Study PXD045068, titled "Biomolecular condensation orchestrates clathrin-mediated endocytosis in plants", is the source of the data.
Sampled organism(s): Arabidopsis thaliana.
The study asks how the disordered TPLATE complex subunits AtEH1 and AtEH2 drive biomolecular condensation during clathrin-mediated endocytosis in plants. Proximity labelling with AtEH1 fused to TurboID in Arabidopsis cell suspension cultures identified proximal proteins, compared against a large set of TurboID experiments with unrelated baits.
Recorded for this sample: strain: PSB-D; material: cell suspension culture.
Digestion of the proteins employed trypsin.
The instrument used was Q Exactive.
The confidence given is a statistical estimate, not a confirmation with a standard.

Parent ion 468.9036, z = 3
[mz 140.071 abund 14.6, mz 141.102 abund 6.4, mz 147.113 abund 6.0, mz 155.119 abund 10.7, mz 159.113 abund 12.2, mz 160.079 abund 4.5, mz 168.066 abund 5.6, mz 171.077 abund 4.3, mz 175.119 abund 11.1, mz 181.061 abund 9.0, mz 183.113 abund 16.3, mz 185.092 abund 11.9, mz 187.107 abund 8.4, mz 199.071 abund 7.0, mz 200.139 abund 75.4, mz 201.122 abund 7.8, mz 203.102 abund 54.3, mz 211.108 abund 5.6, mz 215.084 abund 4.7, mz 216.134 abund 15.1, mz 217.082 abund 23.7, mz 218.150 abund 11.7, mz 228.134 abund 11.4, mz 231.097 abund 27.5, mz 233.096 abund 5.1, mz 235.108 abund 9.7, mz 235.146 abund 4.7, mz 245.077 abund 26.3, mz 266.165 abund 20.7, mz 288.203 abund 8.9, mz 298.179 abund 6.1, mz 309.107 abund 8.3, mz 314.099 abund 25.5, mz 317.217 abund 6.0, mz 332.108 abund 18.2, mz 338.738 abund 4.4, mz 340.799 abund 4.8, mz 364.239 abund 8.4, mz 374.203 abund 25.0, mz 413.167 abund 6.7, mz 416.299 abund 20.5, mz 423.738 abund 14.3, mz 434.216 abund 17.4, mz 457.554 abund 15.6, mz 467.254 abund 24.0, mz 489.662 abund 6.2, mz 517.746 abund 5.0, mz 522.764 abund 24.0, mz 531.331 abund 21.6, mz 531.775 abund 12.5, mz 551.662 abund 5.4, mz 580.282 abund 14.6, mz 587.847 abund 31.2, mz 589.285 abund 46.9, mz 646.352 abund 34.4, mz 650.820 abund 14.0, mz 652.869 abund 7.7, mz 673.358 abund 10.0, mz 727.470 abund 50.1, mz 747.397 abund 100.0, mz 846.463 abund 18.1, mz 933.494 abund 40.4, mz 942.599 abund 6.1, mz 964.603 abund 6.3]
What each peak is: {"159.113": "internal SV-CO", "175.119": "y1", "183.113": "internal VT-H2O", "187.107": "internal SV", "199.071": "internal ES-H2O", "200.139": "a2", "201.122": "internal VT", "211.108": "b2-NH3", "217.082": "internal ES", "228.134": "b2", "245.077": "internal DE", "266.165": "y4²⁺", "288.203": "y2", "314.099": "internal DES-H2O", "332.108": "internal DES", "374.203": "y6²⁺", "416.299": "y3", "423.738": "y7²⁺", "467.254": "y8²⁺", "522.764": "y9-H2O²⁺", "531.331": "y4", "531.775": "y9²⁺", "580.282": "y10-H2O²⁺", "589.285": "y10²⁺", "646.352": "y5", "747.397": "y6", "846.463": "y7", "933.494": "y8"}
Peptide candidates:
#1 NLDESVTDDKLR [near certain]
Modified residues: none | Elemental formula: C57H97N17O24 | Calculated monoisotopic mass: 1403.6892 Da | Precursor error: -0.2 ppm | Matched intensity: 61% | Cleavages seen: 10 of 11 | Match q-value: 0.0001 | Precursor neutral mass: 1403.689 Da